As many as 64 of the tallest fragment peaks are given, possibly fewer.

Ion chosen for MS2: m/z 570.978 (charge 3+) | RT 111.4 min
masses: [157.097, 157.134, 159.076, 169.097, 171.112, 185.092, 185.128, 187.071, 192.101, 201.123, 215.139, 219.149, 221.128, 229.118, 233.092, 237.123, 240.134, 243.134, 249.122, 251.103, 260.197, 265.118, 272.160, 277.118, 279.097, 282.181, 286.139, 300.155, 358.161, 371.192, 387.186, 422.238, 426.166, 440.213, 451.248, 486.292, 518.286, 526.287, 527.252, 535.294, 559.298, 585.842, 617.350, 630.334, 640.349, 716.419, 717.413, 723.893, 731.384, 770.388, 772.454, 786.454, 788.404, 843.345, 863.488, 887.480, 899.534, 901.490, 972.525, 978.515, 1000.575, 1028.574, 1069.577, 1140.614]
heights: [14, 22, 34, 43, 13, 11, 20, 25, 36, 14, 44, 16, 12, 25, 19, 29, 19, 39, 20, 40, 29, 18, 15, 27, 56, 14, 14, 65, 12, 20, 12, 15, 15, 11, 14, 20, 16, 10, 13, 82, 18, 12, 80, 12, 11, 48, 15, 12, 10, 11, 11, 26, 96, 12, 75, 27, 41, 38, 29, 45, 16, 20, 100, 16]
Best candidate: TGIDALAPAIGTAHGAFK, very strong, 99%
Elemental formula: C77H123N21O23
Monoisotopic mass: 1709.9101 Da
Intensity explained: 38%
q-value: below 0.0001
Organism: Aquifex aeolicus
Precursor neutral mass: 1709.912 Da
Residues the ladder does not order: T1-G2, A5-L6, G15-K18
Labelled peaks: y11 = 1069.58, y8 = 788.40, y11++ = 535.29, int. IDA = 300.16, y9 = 901.49, b2 = 159.08, y10 = 972.53, int. DALA = 371.19, int. APA = 240.13, y5 = 559.30, y12 = 1140.61, y16+++ = 518.29, b3 = 272.16, y4 = 422.24, y9++ = 451.25, int. LAP = 282.18, int. GID = 286.14, b4 = 387.19, y6 = 630.33, b5-H2O = 440.21, y8-H2O = 770.39, y11-H2O++ = 526.29, y7 = 731.38

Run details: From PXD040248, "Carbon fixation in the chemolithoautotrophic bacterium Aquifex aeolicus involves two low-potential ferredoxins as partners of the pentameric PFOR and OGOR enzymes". Origin (species): Aquifex aeolicus. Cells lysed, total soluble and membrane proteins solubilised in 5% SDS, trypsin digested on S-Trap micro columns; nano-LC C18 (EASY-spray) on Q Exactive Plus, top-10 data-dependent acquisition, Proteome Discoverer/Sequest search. The sample: strain: VF5; material: cells; medium: SME mineral medium with thiosulfate under H2/CO2; time: late exponential phase; extract: total protein extract (5% SDS), S-Trap digestion. The peptides come from proteins digested with trypsin. Fragmentation was done with HCD.